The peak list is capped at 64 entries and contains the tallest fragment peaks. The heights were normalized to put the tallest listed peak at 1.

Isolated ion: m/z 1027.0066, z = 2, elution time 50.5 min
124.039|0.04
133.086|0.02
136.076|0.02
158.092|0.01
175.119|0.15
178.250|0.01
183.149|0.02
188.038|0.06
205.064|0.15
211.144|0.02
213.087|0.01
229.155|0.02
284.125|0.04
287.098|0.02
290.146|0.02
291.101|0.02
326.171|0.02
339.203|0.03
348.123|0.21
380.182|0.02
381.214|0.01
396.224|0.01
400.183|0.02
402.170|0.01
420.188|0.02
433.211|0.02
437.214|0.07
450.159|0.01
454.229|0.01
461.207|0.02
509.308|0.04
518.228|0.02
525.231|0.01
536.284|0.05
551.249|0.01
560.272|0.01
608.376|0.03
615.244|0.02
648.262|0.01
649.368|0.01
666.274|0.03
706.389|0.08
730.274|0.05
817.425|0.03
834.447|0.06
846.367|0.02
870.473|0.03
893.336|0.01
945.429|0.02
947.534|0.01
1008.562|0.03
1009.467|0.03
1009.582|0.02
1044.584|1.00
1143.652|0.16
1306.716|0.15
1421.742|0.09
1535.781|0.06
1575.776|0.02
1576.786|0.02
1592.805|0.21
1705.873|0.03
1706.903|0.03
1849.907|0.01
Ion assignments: 136.076 immonium Y, 158.092 y(1)-NH3, 175.119 y(1), 183.149 int. PI-CO, 205.064 b(2), 211.144 int. PI, 284.125 b(3)-CH4SO, 287.098 int. GND, 290.146 y(2), 291.101 int. M(+15.99)E(+14.02), 339.203 int. PIQ, 348.123 b(3), 396.224 int. PIQG, 400.183 int. LGND, 420.188 y(3)-NH3, 433.211 a(4), 437.214 y(3), 450.159 int. GNDY, 454.229 b(5)-CH4SO, 461.207 b(4), 509.308 int. PIQGL, 518.228 b(5), 536.284 y(4), 608.376 int. PIQGLV, 615.244 b(6)-NH3, 649.368 y(5), 706.389 y(6), 730.274 b(7)-NH3, 817.425 y(7)-NH3, 834.447 y(7), 846.367 b(8)-CH4SO, 893.336 b(8)-NH3, 945.429 b(9)-CH4SO, 947.534 y(8), 1044.584 y(9), 1143.652 y(10), 1306.716 y(11), 1421.742 y(12), 1535.781 y(13), 1575.776 y(14)-NH3, 1576.786 y(14)-NH3 iso1, 1592.805 y(14)
First choice: GM(+15.99)E(+14.02)LGNDYVPIQGLVFDR
Est. probability: 90%
Other possibilities: nothing close
Chemical formula: C91H141N23O29S; Mass error: +0.0 ppm; Intensity explained: 86%; Backbone bonds with an ion: 16 of 17; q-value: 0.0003

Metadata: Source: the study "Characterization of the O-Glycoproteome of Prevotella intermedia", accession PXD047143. The analysed material came from Prevotella intermedia ATCC 25611 = DSM 20706. Recorded for this sample: strain: ATCC 25611. The digest was prepared with trypsin. The instrument was Orbitrap Fusion Lumos.